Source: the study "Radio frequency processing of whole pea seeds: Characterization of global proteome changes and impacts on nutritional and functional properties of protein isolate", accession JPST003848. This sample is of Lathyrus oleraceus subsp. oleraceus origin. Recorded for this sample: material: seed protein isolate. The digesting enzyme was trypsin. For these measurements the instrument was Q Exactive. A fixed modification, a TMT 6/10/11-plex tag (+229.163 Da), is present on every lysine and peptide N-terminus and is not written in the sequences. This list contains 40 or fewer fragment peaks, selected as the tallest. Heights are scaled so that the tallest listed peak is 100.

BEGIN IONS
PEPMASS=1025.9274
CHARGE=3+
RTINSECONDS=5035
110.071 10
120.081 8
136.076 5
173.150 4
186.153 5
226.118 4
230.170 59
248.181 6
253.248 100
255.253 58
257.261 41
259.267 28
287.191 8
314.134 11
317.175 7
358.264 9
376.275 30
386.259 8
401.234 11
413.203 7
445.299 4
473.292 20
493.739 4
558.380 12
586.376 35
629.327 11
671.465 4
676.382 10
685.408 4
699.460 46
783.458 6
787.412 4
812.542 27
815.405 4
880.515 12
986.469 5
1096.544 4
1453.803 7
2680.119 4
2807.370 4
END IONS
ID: GVSLLLPTDVVIADKFSADANDK
Assignment confidence: 90%
Mods: only the fixed ones; Calculated monoisotopic mass: 3074.7472 Da; Precursor mass error: +4.3 ppm; Matched intensity: 48%; Backbone bonds with an ion: 10 of 22; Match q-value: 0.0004; Protein match: Phosphoglycerate kinase (KIW84_010284, A0A9D5BBA5); Location: 356-378; Protein's organism: Pisum sativum; Observed mass: 3074.760 Da; Order taken from the database: P7-D14, F16-D19, A20-D22
Peak annotations: 376.28 = y1 | 676.38 = y4 | 1096.54 = y8 | 1453.80 = y9 | 287.19 = b1 | 386.26 = b2 | 473.29 = b3 | 586.38 = b4 | 699.46 = b5 | 812.54 = b6 | 358.26 = a2 | 445.30 = a3 | 558.38 = a4 | 671.47 = a5 | 314.13 = int. PTD | 413.20 = int. PTDV | 120.08 = imm F | 230.17 = tag ion